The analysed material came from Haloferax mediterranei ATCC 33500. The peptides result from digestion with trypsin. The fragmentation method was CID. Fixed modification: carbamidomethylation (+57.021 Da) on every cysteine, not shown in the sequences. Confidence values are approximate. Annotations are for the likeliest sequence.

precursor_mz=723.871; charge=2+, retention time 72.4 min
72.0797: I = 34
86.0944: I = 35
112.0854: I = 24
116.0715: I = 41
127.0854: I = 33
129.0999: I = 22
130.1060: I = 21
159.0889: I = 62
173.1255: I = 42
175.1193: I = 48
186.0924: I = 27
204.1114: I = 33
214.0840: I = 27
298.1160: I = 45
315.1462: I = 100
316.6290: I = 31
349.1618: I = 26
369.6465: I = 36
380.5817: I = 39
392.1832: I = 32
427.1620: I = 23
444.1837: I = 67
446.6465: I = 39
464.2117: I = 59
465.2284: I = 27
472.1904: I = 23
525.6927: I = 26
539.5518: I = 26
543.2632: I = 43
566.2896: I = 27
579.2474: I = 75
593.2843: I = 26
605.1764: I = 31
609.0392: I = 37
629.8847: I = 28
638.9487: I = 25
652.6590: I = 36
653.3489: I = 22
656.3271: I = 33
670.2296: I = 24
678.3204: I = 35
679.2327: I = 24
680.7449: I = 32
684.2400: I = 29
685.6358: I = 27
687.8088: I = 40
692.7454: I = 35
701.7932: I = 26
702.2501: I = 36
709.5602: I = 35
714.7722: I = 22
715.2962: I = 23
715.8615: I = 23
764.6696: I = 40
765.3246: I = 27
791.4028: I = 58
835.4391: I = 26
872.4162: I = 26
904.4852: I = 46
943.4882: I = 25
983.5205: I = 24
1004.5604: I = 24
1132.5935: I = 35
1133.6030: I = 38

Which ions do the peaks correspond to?
y1 at 116.07, y5 at 579.25, y6 at 678.32, y7 at 791.40, y8 at 904.49, y10 at 1132.59, b2 at 315.15, b3 at 444.18, b4 at 543.26, b5 at 656.33, b8 at 983.52, y3-18 at 349.16, b2-17 at 298.12, b3-17 at 427.16, imm V at 72.08, imm L/I at 86.09, imm W at 159.09, y10 M+1 at 1133.60

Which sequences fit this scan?
WQEVILVDPNHP
Confidence: almost certain, 99%